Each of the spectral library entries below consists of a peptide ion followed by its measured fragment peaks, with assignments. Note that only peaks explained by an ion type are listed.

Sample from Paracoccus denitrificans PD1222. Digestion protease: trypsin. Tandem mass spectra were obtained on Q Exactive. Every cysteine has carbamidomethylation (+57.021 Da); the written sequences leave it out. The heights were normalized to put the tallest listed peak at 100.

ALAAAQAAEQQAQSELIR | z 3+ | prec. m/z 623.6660
```
143.08 : 19 internal AA
157.13 : 96 a2
175.12 : 82 y1
183.08 : 23 internal AE-H2O
185.13 : 92 b2
200.10 : 39 internal AQ
201.09 : 14 internal AE
214.12 : 16 internal AAA
240.10 : 24 internal EQ-H2O
256.17 : 60 b3
257.13 : 14 internal QQ
258.11 : 16 internal EQ
271.14 : 24 internal AAQ
272.13 : 5 internal AAE
288.20 : 25 y2
299.21 : 7 a4
311.14 : 7 internal AEQ-H2O
327.20 : 30 b4
329.15 : 5 internal AEQ
342.18 : 19 internal AAAQ
370.24 : 6 a5
398.24 : 20 b5
400.18 : 7 internal QAAE
401.29 : 31 y3
463.76 : 6 y8-H2O++
526.30 : 22 b6
527.78 : 16 y9-H2O++
530.33 : 17 y4
580.31 : 6 b7-NH3
597.34 : 21 b7
617.36 : 80 y5
668.37 : 13 b8
728.40 : 20 y6-NH3
745.42 : 80 y6
816.46 : 100 y7
927.49 : 7 y8-NH3
944.52 : 39 y8
1055.55 : 7 y9-NH3
1072.57 : 15 y9
1201.63 : 8 y10
```
Certainty: almost certain, 99%

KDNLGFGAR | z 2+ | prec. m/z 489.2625
```
84.08 : 100 immonium K-NH3
86.10 : 63 immonium L/I
87.06 : 3 immonium N
88.04 : 6 immonium D
101.11 : 10 a1
112.09 : 10 immonium R-NH3
120.08 : 12 immonium F
129.11 : 2 immonium R
158.09 : 10 y1-NH3
175.12 : 38 y1
226.12 : 8 b2-H2O
227.10 : 3 b2-NH3
244.13 : 9 b2
246.16 : 5 y2
303.18 : 5 y3
341.15 : 8 b3-NH3
358.17 : 2 b3
450.25 : 6 y4
480.26 : 6 parent-H2O++
480.75 : 8 parent-NH3++
507.27 : 28 y5
620.35 : 7 y6
734.40 : 22 y7
849.42 : 29 y8
```
Certainty: almost certain, 99%